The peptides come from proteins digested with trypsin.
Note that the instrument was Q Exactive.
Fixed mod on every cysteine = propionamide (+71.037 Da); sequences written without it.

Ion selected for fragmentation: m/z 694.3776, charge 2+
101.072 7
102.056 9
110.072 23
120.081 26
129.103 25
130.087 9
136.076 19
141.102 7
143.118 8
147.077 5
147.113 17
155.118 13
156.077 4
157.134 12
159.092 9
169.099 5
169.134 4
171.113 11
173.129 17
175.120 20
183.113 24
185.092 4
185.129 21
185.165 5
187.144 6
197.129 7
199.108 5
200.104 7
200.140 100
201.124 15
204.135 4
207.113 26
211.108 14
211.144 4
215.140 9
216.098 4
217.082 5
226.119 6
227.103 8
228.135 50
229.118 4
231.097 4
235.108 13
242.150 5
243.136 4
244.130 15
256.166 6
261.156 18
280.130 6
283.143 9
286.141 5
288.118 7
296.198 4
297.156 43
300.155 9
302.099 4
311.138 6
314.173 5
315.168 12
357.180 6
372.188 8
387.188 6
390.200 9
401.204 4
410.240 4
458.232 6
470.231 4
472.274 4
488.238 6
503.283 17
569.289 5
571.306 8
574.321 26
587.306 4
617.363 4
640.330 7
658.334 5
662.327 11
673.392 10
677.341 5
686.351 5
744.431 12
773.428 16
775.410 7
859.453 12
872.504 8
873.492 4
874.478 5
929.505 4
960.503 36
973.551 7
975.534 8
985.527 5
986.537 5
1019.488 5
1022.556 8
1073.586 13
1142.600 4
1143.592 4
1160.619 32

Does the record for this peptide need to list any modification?
The answer is no.

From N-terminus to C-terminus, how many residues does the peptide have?
13 amino acid residues.

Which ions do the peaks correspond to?
147.11: y1+ | 261.16: y2+ | 390.20: y3+ | 503.28: y4+ | 574.32: y5+ | 673.39: y6+ | 744.43: y7+ | 859.45: y8+ | 960.50: y9+ | 1073.59: y10+ | 1160.62: y11+ | 228.14: b2+ | 315.17: b3+ | 129.10: y1-H2O+ | 130.09: y1-NH3+ | 244.13: y2-NH3+ | 372.19: y3-H2O+ | 1142.60: y11-H2O+ | 1143.59: y11-NH3+ | 211.11: b2-NH3+ | 297.16: b3-H2O+ | 410.24: b4-H2O+ | 200.14: a2+ | 143.12: internal-AV-CO | 157.13: internal-AL-CO | 171.11: internal-AV | 173.13: internal-LS-CO | 183.11: internal-LS-H2O | 185.13: internal-AL | 187.14: internal-IT-CO | 197.13: internal-IT-H2O | 201.12: internal-LS | 215.14: internal-IT | 217.08: internal-TD | 242.15: internal-AVA | 243.14: internal-LE | 286.14: internal-DAV | 288.12: internal-TDA | 314.17: internal-ALE | 357.18: internal-LEN | 387.19: internal-TDAV | 401.20: internal-ITDA | 102.06: immonium E

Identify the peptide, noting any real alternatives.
{"NLSITDAVALENK": "99%"}

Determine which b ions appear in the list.
b2 and b3.

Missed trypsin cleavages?
There are none.